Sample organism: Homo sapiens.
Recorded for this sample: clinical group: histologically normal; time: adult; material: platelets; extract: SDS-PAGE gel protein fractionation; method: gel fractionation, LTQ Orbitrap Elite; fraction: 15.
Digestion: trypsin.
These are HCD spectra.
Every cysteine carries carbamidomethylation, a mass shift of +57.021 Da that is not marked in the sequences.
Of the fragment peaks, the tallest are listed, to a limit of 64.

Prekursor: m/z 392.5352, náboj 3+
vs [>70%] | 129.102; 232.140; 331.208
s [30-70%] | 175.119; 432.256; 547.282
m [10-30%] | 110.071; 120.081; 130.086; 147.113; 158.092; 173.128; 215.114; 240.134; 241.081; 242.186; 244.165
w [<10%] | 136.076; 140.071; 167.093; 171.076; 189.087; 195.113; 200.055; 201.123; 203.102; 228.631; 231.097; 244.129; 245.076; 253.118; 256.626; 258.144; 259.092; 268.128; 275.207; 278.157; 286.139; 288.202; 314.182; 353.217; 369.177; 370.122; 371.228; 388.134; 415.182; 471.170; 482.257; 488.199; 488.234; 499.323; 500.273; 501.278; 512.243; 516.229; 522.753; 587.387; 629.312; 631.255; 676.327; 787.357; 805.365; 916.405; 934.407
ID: LKEEEN(deam)TVGR
Assignment confidence: confident
Bond coverage: 8 of 9
Protein: Fructosamine-3-kinase (FN3K, Q9H479)
Protein's organism: Homo sapiens
Observed mass: 1174.584 Da
Order not shown by the fragments: L1-K2
Ion assignments:
| m/z | ion |
|---|---|
| 158.092 | y1-NH3 |
| 173.128 | int TV-CO |
| 175.119 | y1 |
| 201.123 | int TV |
| 215.114 | y2-NH3 |
| 231.097 | int EE-CO |
| 232.140 | y2 |
| 240.134 | int KE-H2O |
| 241.081 | int EE-H2O |
| 242.186 | b2 |
| 245.076 | int EN(deam) |
| 258.144 | int KE |
| 259.092 | int EE |
| 314.182 | y3-NH3 |
| 331.208 | y3 |
| 353.217 | b3-H2O |
| 370.122 | int EEE-H2O |
| 371.228 | b3 |
| 388.134 | int EEE |
| 432.256 | y4 |
| 482.257 | b4-H2O |
| 500.273 | b4 |
| 516.229 | int KEEE |
| 522.753 | y9-H2O++ |
| 547.282 | y5 |
| 629.312 | b5 |
| 676.327 | y6 |
| 787.357 | y7-H2O |
| 805.365 | y7 |
| 916.405 | y8-H2O |
| 934.407 | y8 |